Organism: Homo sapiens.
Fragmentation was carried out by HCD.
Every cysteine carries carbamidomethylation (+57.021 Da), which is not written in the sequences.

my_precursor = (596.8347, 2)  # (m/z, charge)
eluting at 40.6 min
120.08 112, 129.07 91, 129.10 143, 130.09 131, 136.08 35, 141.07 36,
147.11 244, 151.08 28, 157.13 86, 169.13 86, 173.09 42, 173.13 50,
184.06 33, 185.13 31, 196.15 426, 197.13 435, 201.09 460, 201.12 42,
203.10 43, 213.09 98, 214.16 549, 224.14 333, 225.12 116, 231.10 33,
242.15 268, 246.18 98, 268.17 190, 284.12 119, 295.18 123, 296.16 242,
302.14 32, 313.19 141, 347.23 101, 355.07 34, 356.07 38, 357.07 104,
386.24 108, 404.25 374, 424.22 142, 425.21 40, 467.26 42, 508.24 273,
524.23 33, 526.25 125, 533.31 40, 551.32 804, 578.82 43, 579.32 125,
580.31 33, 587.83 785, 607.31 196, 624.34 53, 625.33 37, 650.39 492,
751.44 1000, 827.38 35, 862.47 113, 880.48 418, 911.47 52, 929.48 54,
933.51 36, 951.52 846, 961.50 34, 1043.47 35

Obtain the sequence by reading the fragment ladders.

The neutral mass of the precursor (m/z 596.8347, 2+) is 1191.655 Da.

y ions in order from the C-terminus, measured from water plus a proton (19.018):
y1 147.11: +128.09 = K
y2 246.18: +99.07 = V
y3 347.23: +101.05 = T
y4 404.25: +57.02 = G
y5 551.32: +147.07 = F
y6 650.39: +99.07 = V
y7 751.44: +101.05 = T
y8 880.48: +129.04 = E
y9 951.52: +71.04 = A
From the final y ion to the full peptide (MH+): 241.14 = a mass that would fit L/I + Q

b series, N-terminal residue first, counted from a proton (1.007):
b2 242.15: +241.14 = a mass that would fit L/I + Q
b3 313.19: +71.04 = A

From these steps alone: {241.14}AETVFGTVK.

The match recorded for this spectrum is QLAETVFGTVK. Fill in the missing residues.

241.14: QL, 241.143 by calculation
Calculated mass 1191.650 Da; observed 1191.655 Da.

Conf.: confident, 99%
Labelled peaks: 120.08: Imm-F, 129.10: y1-H2O, 130.09: y1-NH3, 147.11: y1, 157.13: int(LA-CO), 173.09: int(AE-CO), 173.13: int(TV-CO), 185.13: int(LA), 201.09: int(AE), 201.12: int(TV), 203.10: int(ET-CO), 213.09: int(ET-H2O), 214.16: a2, 224.14: b2-H2O, 225.12: b2-NH3, 231.10: int(ET), 242.15: b2, 246.18: y2, 284.12: int(AET-H2O), 295.18: b3-H2O, 296.16: b3-NH3, 302.14: int(AET), 313.19: b3, 347.23: y3, 386.24: y4-H2O, 404.25: y4, 424.22: b4-H2O, 425.21: b4-NH3, 467.26: y9-H2O++, 526.25: b5-NH3, 533.31: y5-H2O, 551.32: y5, 587.83: precursor-H2O++, 624.34: b6-H2O, 650.39: y6, 751.44: y7, 862.47: y8-H2O, 880.48: y8, 929.48: b9-H2O, 933.51: y9-H2O, 951.52: y9